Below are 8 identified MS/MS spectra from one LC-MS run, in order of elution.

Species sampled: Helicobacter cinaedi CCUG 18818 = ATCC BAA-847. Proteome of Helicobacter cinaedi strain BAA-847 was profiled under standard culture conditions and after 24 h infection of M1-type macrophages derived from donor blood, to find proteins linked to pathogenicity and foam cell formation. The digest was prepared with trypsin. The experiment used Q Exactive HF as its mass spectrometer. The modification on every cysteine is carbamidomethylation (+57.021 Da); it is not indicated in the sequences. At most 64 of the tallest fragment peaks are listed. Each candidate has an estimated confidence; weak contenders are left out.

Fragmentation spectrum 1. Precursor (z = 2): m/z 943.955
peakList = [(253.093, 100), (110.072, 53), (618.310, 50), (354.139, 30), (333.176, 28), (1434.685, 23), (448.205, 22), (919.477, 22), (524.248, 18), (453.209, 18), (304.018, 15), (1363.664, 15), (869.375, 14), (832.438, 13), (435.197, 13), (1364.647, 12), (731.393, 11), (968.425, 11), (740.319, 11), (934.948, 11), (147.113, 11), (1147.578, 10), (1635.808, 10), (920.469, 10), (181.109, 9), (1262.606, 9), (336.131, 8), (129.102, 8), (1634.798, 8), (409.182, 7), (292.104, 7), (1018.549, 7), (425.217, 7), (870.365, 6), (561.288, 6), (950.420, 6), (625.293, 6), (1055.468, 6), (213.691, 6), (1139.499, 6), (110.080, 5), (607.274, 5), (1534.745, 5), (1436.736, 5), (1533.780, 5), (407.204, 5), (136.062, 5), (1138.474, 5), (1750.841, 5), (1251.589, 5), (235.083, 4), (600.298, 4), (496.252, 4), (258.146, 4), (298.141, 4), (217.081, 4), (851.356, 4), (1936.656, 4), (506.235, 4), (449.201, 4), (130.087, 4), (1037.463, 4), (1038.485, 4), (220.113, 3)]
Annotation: Imm-H 110.07, y(1)-H2O 129.10, y(1)-NH3 130.09, y(1) 147.11, DT internal 217.08, b(2)-H2O 235.08, b(2) 253.09, y(2)-H2O 258.15, y(3) 333.18, b(3)-H2O 336.13, b(3) 354.14, a(4) 425.22, b(4)-H2O 435.20, y(4) 448.21, b(4) 453.21, a(5) 496.25, b(5)-H2O 506.24, b(5) 524.25, y(5) 561.29, y(6)-H2O 600.30, b(6)-H2O 607.27, y(6) 618.31, b(6) 625.29, y(7) 731.39, b(7) 740.32, y(8) 832.44, b(8)-H2O 851.36, b(8) 869.38, y(9) 919.48, p-H2O++ 934.95, b(9)-H2O 950.42, b(9) 968.43, y(10) 1018.55, b(10)-H2O 1037.46, b(10) 1055.47, y(11) 1147.58, b(12)-H2O 1251.59, y(12) 1262.61, y(13) 1363.66, y(14) 1434.69, y(15) 1533.78, y(16) 1634.80, y(16) isotope 1635.81
Call: HDTVATDEVSTIGIN(deam)GEK
Probability: 99%
Lower-ranked matches: nothing close
Chemical formula: C78H127N21O33 | Species: Helicobacter cinaedi | Order not fixed by the main ion series: H1-D2, G16-E17

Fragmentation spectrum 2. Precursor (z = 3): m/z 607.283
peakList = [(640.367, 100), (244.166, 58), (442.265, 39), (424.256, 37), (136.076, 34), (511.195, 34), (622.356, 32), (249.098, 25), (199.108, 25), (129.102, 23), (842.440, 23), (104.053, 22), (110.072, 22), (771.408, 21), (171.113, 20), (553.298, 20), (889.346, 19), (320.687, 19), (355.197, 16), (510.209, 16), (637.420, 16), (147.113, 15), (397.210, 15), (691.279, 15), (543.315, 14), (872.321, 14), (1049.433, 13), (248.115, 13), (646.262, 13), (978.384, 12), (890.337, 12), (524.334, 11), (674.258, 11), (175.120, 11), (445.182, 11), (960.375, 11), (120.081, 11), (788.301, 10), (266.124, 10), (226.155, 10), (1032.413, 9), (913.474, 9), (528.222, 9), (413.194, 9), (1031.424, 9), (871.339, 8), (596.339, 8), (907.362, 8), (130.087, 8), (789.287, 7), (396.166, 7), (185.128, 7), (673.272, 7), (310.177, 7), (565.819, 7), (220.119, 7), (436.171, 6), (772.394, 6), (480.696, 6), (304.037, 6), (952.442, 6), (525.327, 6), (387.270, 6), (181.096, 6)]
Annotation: Imm-M 104.05, Imm-H 110.07, Imm-F 120.08, y(1)-H2O 129.10, y(1)-NH3 130.09, Imm-Y 136.08, y(1) 147.11, PT-CO internal 171.11, PT-H2O internal 181.10, PT internal 199.11, y(2)-H2O 226.16, y(2) 244.17, b(2)-H2O 248.12, b(2)-NH3 249.10, b(2) 266.12, y(6)++ 320.69, b(3)-NH3 396.17, PTPT internal 397.21, b(3) 413.19, y(4)-H2O 424.26, y(4) 442.27, b(7)-H2O++ 445.18, b(8)-H2O++ 480.70, b(4)-H2O 510.21, b(4)-NH3 511.20, b(4) 528.22, y(5) 543.32, y(6)-H2O 622.36, y(6) 640.37, b(5)-H2O 673.27, b(5)-NH3 674.26, b(5) 691.28, y(7) 771.41, b(6)-H2O 788.30, b(6)-NH3 789.29, y(8) 842.44, b(7)-H2O 889.35, b(7)-NH3 890.34, b(7) 907.36, y(9) 913.47, b(8)-H2O 960.38, b(8) 978.38, b(9)-H2O 1031.42, b(9)-NH3 1032.41, b(9) 1049.43
Call: QHFDYN(deam)TAAMPTPTPK
Probability: 98%
Lower-ranked matches: nothing close
Chemical formula: C81H118N20O26S | Order not fixed by the main ion series: Q1-H2, N6-T7, P13-T14

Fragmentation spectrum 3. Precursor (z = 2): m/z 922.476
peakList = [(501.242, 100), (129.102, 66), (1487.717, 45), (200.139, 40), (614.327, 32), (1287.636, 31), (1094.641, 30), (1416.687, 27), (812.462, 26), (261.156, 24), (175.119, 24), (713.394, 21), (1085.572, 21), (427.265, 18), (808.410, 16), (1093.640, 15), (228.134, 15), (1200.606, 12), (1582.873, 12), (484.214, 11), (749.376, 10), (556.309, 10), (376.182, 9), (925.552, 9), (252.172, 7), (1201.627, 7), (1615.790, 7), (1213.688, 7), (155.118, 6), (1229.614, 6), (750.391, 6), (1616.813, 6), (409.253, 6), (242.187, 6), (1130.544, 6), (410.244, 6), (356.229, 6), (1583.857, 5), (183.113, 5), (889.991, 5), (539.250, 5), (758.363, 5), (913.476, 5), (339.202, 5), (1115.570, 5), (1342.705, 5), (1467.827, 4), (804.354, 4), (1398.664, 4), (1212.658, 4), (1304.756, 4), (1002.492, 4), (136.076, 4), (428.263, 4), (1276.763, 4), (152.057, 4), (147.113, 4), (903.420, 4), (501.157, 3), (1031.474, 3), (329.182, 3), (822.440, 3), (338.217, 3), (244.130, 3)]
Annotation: y(1) 175.12, a(2) 200.14, b(2) 228.13, LK internal 242.19, KAE internal 329.18, b(3)-H2O 338.22, b(3)-NH3 339.20, b(3) 356.23, b(4)-H2O 409.25, b(4)-NH3 410.24, b(4) 427.27, y(4)-NH3 484.21, y(4) 501.24, b(5) 556.31, y(5) 614.33, y(6) 713.39, b(7) 758.36, y(14)++ 808.41, y(7) 812.46, y(8) 925.55, b(9) 1031.47, y(9) 1085.57, b(10) 1130.54, y(10) 1200.61, a(11) 1201.63, b(11) 1229.61, y(11) 1287.64, b(12) 1342.71, y(12)-H2O 1398.66, y(12) 1416.69, y(13) 1487.72
Call: NLKAESDCIVVIPNDR isolated at M+1
Probability: 99%
Lower-ranked matches: nothing close
Chemical formula: C77H131N23O27S | Species: Helicobacter cinaedi | Order not fixed by the main ion series: N1-L2, P13-D15

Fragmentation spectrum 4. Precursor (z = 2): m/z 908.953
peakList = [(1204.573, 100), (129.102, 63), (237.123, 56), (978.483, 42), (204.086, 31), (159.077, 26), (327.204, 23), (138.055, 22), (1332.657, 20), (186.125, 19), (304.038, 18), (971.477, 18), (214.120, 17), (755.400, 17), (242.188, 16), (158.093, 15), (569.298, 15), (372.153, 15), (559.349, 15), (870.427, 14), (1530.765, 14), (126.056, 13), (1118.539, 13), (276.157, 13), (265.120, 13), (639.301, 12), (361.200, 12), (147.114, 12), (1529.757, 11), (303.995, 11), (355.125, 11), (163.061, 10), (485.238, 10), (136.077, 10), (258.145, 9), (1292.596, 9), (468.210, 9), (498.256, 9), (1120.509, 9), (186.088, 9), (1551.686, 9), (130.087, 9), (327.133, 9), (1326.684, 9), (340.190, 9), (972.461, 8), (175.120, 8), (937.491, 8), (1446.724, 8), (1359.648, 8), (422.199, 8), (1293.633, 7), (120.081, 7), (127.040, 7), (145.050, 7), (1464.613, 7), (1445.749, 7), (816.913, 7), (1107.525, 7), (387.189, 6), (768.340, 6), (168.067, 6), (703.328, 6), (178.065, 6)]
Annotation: Imm-F 120.08, y(1)-H2O 129.10, y(1)-NH3 130.09, y(1) 147.11, a(2) 158.09, b(2) 186.09, y(2)-H2O 258.15, y(2) 276.16, EPL internal 340.19, b(4)-NH3 355.13, b(4) 372.15, y(3)-H2O 387.19, b(5)-NH3 468.21, b(5) 485.24, y(5) 639.30, PLESFE internal 703.33, y(6) 768.34, y(8) 978.48, y(9) 1107.53, y(10) 1204.57, y(12) 1445.75
Call: NAN(deam)ALKPEPLESFEEK
Probability: 90%
Lower-ranked matches: N(deam)ANALKPEPLESFEEK 5%
Same sequence; the site is what is uncertain.
Chemical formula: C80H125N19O29 | Order not fixed by the main ion series: N1-A2, N3-A4, P9-L10, S12-E14

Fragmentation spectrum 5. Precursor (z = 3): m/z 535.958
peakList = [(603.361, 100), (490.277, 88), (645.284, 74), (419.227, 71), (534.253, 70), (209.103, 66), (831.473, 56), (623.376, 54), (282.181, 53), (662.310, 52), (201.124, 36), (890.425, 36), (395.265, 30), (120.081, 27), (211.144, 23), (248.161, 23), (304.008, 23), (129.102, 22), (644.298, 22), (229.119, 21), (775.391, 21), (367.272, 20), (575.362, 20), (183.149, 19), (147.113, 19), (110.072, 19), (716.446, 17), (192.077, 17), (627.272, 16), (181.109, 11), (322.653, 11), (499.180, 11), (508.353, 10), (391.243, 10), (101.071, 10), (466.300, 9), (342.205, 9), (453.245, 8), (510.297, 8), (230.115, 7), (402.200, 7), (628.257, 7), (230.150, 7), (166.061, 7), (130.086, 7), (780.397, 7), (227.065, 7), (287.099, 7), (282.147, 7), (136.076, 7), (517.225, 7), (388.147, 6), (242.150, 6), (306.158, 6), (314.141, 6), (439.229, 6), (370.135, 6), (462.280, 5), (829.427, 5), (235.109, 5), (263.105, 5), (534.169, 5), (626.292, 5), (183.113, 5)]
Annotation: Imm-Q 101.07, Imm-H 110.07, y(1)-H2O 129.10, y(1)-NH3 130.09, y(1) 147.11, a(2) 181.11, PL-CO internal 183.15, LD-CO internal 201.12, b(2) 209.10, PL internal 211.14, LD internal 229.12, y(2)-H2O 230.15, IQ internal 242.15, y(2) 248.16, PLA internal 282.18, N(deam)GN internal 287.10, b(3) 306.16, y(6)-H2O++ 322.65, LLD internal 342.21, N(deam)GNT internal 388.15, PLAL internal 395.27, y(4)-NH3 402.20, y(4) 419.23, a(5) 462.28, b(5) 490.28, PLALL internal 508.35, y(5)-NH3 517.23, y(5) 534.25, b(6) 603.36, PLALLD internal 623.38, y(6)-H2O 644.30, y(6)-NH3 645.28, y(6) 662.31, b(7) 716.45, y(7) 775.39, b(8) 831.47, y(8) 890.43
Call: AHPLALLDIQN(deam)GNTK
Probability: 98%
Lower-ranked matches: nothing close
Chemical formula: C70H116N20O23 | Species: Helicobacter cinaedi | Order not fixed by the main ion series: A1-H2, L4-A5, G12-N13

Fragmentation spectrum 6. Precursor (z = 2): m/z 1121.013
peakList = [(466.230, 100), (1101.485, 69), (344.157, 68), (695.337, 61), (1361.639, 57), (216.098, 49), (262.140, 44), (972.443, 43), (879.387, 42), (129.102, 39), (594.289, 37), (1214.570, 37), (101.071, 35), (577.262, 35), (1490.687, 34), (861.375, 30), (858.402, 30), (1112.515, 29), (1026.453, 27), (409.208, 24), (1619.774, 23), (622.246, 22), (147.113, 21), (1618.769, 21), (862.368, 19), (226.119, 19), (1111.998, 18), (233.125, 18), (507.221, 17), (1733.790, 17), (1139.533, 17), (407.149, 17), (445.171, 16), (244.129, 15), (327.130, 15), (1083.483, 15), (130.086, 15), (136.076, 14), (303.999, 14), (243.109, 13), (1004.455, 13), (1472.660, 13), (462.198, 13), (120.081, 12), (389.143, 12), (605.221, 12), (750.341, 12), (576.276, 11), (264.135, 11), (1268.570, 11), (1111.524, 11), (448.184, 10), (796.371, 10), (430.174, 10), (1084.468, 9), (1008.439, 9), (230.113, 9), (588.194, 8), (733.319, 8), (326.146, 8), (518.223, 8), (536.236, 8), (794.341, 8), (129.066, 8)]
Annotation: Imm-Q 101.07, Imm-F 120.08, y(1)-H2O 129.10, y(1)-NH3 130.09, Imm-Y 136.08, y(1) 147.11, b(2) 216.10, TQ internal 230.11, NQ internal 243.11, y(2)-H2O 244.13, y(2) 262.14, b(3)-H2O 326.15, b(3)-NH3 327.13, b(3) 344.16, y(3) 409.21, QGFD internal 448.18, y(4) 466.23, b(4) 507.22, YDKE internal 536.24, y(5)-H2O 576.28, y(5)-NH3 577.26, y(5) 594.29, b(5)-NH3 605.22, b(5) 622.25, y(6) 695.34, b(6)-NH3 733.32, b(6) 750.34, y(7) 858.40, b(7)-H2O 861.38, b(7) 879.39, y(8) 972.44, y(16)-NH3++ 1004.46, b(8)-H2O 1008.44, b(8) 1026.45, y(9)-H2O 1083.48, y(9)-NH3 1084.47, y(9) 1101.49, p-NH3++ 1112.00, b(9) 1139.53, y(10) 1214.57, b(10) 1268.57, y(11) 1361.64, y(12)-H2O 1472.66, y(12) 1490.69, y(13) 1618.77, y(13) isotope 1619.77, y(14) 1733.79
Call: TNQYDKEFIENYTQGFDK isolated at M+1
Probability: 99%
Lower-ranked matches: nothing close
Chemical formula: C100H142N24O35 | Species: Helicobacter cinaedi | Order not fixed by the main ion series: T1-N2

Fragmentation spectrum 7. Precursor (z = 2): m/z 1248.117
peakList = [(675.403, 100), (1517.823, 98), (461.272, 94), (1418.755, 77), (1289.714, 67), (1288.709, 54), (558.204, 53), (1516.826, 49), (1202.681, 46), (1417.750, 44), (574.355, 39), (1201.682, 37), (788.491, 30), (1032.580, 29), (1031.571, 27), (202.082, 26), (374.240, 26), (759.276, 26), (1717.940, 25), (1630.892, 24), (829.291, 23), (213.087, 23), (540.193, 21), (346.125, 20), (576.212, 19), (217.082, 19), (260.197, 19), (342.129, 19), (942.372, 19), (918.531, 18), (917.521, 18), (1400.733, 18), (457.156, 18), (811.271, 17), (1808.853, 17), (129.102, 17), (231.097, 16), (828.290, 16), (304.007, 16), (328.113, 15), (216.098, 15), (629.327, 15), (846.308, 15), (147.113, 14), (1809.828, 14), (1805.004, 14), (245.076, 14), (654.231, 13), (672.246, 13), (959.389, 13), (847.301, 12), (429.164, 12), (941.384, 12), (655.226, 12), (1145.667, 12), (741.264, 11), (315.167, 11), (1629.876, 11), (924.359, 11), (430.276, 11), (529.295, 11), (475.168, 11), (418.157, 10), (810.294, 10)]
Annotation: y(1)-H2O 129.10, y(1) 147.11, NS internal 202.08, b(2)-H2O 213.09, TN internal 216.10, DT internal 217.08, b(2) 231.10, ED internal 245.08, y(2) 260.20, LSN internal 315.17, TED-H2O internal 328.11, b(3)-H2O 342.13, TED internal 346.13, y(3) 374.24, DTNS internal 418.16, b(4)-H2O 457.16, y(4) 461.27, b(4) 475.17, b(5)-H2O 558.20, y(5) 574.36, b(5) 576.21, b(6)-H2O 672.25, y(6) 675.40, b(7)-H2O 759.28, y(7) 788.49, b(8)-H2O 846.31, b(8)-NH3 847.30, y(8) 917.52, y(8) isotope 918.53, b(9)-H2O 959.39, y(9) 1031.57, y(9) isotope 1032.58, y(11) 1201.68, y(11) isotope 1202.68, y(12) 1288.71, y(12) isotope 1289.71, y(13)-NH3 1400.73, y(13) 1417.75, y(13) isotope 1418.76, y(14) 1516.83, y(14) isotope 1517.82
Call: ETEDTNSSIVESGLNEITLSNIK isolated at M+2
Probability: 99%
Lower-ranked matches: nothing close
Chemical formula: C103H173N27O44 | Order not fixed by the main ion series: E1-T2, E3-D4, N6-I9, G13-L14

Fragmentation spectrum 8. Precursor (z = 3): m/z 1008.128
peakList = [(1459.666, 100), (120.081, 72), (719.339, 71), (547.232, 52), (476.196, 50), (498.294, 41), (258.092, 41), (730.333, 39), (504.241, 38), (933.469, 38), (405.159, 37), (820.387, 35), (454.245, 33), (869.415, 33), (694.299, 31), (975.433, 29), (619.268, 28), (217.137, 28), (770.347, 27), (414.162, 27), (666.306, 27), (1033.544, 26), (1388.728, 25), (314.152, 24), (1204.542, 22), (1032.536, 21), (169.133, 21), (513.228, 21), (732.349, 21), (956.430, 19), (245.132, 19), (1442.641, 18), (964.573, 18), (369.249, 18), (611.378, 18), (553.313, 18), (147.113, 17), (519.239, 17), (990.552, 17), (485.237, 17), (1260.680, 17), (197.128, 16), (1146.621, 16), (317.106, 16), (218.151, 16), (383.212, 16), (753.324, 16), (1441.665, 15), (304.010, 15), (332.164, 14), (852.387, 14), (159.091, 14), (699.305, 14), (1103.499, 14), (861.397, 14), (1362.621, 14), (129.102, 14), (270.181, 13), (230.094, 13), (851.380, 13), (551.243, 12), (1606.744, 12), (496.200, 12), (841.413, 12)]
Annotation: Imm-F 120.08, y(1)-H2O 129.10, y(1) 147.11, Imm-W 159.09, PV-CO internal 169.13, PV internal 197.13, y(2) 218.15, PC-CO internal 230.09, PC internal 258.09, b(3) 317.11, PCF internal 405.16, b(4) 414.16, PVWA internal 454.25, PCFA internal 476.20, a(5) 485.24, b(5)-NH3 496.20, y(5) 504.24, b(5) 513.23, PCFAA internal 547.23, PVWAV internal 553.31, y(6) 619.27, PCFAAF internal 694.30, b(6) 699.31, y(14)++ 730.33, y(7) 732.35, b(7)-NH3 753.32, b(7) 770.35, b(8)-NH3 852.39, y(8) 861.40, b(8) 869.42, y(9) 975.43, y(10) 1103.50, y(11) 1204.54, y(13) 1362.62, y(14)-H2O 1441.67, y(14)-NH3 1442.64, y(14) 1459.67, y(15) 1606.74
Call: DSNPVWAVPCFAAFPSATQNELN(deam)GNDAK isolated at M+1
Probability: 90%
Lower-ranked matches: nothing close
Chemical formula: C132H193N35O45S | Species: Helicobacter cinaedi | Order not fixed by the main ion series: D1-N3, P9-A13, S16-A17, G24-D26